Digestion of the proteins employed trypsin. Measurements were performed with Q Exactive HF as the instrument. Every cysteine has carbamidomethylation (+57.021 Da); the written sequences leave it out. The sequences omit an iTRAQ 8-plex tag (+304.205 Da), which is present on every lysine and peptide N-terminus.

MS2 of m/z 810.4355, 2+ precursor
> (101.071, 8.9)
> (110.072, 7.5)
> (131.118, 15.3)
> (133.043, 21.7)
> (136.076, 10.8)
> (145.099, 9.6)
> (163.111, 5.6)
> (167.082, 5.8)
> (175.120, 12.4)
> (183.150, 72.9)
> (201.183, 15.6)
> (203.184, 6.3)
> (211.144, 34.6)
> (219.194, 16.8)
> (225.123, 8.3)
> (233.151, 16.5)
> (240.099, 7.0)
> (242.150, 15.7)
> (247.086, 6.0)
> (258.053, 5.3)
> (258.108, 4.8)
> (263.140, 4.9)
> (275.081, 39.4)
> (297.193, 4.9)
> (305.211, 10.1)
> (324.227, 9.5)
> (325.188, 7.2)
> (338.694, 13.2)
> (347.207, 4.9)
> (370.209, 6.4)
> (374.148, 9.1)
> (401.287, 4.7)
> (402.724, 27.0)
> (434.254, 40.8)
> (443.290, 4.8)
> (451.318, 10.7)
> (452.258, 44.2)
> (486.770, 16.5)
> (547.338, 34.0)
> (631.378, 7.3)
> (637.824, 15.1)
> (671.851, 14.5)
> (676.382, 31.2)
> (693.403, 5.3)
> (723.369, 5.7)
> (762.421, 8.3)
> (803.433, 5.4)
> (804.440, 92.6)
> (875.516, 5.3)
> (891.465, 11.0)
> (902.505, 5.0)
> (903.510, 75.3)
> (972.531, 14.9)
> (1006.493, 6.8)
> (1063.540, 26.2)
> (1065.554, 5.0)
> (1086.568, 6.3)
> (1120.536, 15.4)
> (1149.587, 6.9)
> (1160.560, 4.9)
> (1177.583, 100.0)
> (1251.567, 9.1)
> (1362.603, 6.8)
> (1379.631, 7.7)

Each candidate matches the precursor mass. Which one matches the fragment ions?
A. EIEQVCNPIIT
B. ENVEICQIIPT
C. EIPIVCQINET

Answer A: EIEQVCNPIIT. The counts of b and y ions that match are 9 for A, 3 for B and 2 for C.

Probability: 0.99
Assigned peaks: 1177.583 is b7; 804.440 is b4; 903.510 is b5; 434.254 is b1; 547.338 is b2; 676.382 is b3; 1063.540 is b6; 133.043 is imm. C(cam); 233.151 is y2; 305.211 is tag ion; 324.227 is int. PII; 374.148 is int. VCN; 101.071 is imm. Q; 325.188 is int. NPI; 1149.587 is a7; 875.516 is a5; 1160.560 is b7-NH3; 443.290 is y4